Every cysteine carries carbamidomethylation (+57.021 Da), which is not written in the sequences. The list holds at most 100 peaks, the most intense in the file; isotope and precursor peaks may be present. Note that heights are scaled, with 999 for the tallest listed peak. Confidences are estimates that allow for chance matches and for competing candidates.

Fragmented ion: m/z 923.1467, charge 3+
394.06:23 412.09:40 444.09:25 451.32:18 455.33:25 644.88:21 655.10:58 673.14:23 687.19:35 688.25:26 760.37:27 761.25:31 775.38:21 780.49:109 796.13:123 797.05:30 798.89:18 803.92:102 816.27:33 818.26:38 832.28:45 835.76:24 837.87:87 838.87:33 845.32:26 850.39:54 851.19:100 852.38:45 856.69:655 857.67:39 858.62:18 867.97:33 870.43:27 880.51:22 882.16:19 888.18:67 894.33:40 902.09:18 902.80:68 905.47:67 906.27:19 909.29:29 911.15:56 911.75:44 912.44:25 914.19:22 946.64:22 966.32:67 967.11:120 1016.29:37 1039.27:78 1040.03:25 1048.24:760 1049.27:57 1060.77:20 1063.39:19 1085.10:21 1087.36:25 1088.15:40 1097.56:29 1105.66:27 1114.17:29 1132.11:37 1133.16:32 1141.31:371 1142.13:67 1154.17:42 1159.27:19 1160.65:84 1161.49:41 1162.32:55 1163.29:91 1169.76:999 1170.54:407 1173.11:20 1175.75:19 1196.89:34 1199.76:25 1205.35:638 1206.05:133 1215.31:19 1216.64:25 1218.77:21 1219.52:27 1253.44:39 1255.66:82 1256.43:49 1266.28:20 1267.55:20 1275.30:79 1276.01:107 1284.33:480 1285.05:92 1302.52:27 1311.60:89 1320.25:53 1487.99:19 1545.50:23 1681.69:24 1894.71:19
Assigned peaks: {"1216.64": "y11", "760.37": "y13++ +FR", "796.13": "y14++ +A", "1048.24": "y18++", "1141.31": "y19++ +W", "1169.76": "y20++ +G", "780.49": "y20+++", "1205.35": "y21++ +A", "803.92": "y21+++", "1255.66": "y22++ +T", "837.87": "y22+++", "1284.33": "y23++ +G", "856.69": "y23+++", "1276.01": "b23++", "1311.60": "b24++ +A", "1160.65": "y20-H2O++ or b11-NH3"}
Candidate: SLGTAGWYNNIAFREAAEKEDLIAK
Conf.: near certain
Other possibilities: none
Mass error: +7.4 ppm; Share of listed intensity explained: 57%; Backbone bonds with an ion: 11 of 24; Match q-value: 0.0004; Order taken from the database: S1-L2, Y8-I11, F13-R14, E15-I23

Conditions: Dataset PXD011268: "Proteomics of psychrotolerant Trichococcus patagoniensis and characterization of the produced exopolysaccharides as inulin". The biological material was derived from Trichococcus patagoniensis. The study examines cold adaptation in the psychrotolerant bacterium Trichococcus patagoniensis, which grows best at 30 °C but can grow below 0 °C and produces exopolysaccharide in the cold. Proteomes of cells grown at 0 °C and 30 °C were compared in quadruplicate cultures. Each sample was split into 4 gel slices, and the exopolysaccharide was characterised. Recorded for this sample: strain: DSM 18806T; material: cells; treatment: growth at 0 °C; extract: French press lysate, in-gel tryptic digest; fraction: gel slice c. Proteolysis: trypsin. The fragmentation method was CID, and the measurements were made on LTQ Orbitrap. Fragments were measured at unit resolution, so match them within 0.5 m/z.